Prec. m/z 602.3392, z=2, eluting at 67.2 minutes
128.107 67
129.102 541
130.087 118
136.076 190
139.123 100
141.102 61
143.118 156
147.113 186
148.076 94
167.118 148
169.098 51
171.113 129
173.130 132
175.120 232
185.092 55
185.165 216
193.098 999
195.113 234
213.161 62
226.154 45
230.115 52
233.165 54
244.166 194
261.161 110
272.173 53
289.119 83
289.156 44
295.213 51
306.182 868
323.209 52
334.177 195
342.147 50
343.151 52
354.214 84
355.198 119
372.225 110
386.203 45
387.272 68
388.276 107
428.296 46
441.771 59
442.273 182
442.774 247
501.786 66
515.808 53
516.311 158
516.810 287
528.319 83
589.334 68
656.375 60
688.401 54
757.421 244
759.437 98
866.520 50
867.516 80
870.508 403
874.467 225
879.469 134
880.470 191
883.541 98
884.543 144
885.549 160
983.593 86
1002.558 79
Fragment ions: 147.113 = y1; 244.166 = y2; 372.225 = y3; 528.319 = y5; 656.375 = y6; 757.421 = y7; 870.508 = y8; 983.593 = y9; 334.177 = b2; 129.102 = y1-H2O; 130.087 = y1-NH3; 226.154 = y2-H2O; 354.214 = y3-H2O; 355.198 = y3-NH3; 193.098 = a1; 306.182 = a2; 230.115 = int TQ; 386.203 = int TQGV; 136.076 = imm. Y
Best hit: [Carbamidomethyl]-YLLTQGVQPK
Posterior probability: 85%
Runners-up: anything else (confidence 15%)
Modifications: carbamidomethylation on the N-terminus
Calculated mass: 1202.6659 Da
Mass error: -1.7 ppm
Explained intensity: 48%
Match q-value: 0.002
Order not fixed by the main ion series: G6-V7

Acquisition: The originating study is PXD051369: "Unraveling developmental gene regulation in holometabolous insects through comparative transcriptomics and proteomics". Sample source (organism): Bombyx mori. Conditions of this sample: material: whole animal; time: pupa, day 3 post-pupation; stage: pupa. Proteins were proteolysed with trypsin. MS instrument: Orbitrap Exploris 480 | fragmentation: HCD.